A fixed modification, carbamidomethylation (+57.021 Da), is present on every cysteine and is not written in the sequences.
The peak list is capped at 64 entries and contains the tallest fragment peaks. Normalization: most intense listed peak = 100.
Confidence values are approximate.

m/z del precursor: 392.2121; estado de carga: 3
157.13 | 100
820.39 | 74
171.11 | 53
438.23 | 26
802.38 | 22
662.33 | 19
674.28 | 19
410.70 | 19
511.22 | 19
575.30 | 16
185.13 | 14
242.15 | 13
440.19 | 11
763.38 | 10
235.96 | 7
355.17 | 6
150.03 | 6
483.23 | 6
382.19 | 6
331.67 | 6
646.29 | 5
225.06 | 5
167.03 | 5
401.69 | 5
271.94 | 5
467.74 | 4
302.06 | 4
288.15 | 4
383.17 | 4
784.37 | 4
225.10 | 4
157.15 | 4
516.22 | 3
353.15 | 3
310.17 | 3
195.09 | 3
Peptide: AVAIGTSHGAYK (confidence 99%)
Mods: none | Molecular formula: C52H83N15O16 | Theoretical neutral mass: 1173.6142 Da | Precursor error: +0.2 ppm | Explained intensity: 78% | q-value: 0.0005 | Peptide ends: one end was not made by the enzyme
Ions assigned:
m/z 157.13: internal AI-CO
m/z 820.39: y8+
m/z 171.11: b2+
m/z 438.23: y4+
m/z 802.38: y8-H2O+
m/z 662.33: y6+
m/z 410.70: y8++
m/z 575.30: y5+
m/z 185.13: internal AI
m/z 242.15: b3+
m/z 763.38: y7+
m/z 382.19: y7++
m/z 331.67: y6++
m/z 401.69: y8-H2O++
m/z 288.15: y5++
m/z 383.17: internal GTSH
m/z 225.10: internal SH
m/z 353.15: internal SHGA
m/z 310.17: y2+
m/z 195.09: internal HG

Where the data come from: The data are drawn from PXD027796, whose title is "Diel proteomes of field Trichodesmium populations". The sample: organism: Trichodesmium; material: colonies of mixed morphology; setting: open ocean surface, subtropical Atlantic; extract: SDS protein extract, tryptic digest. For digestion, trypsin was used. Spectrometer: Q Exactive HF.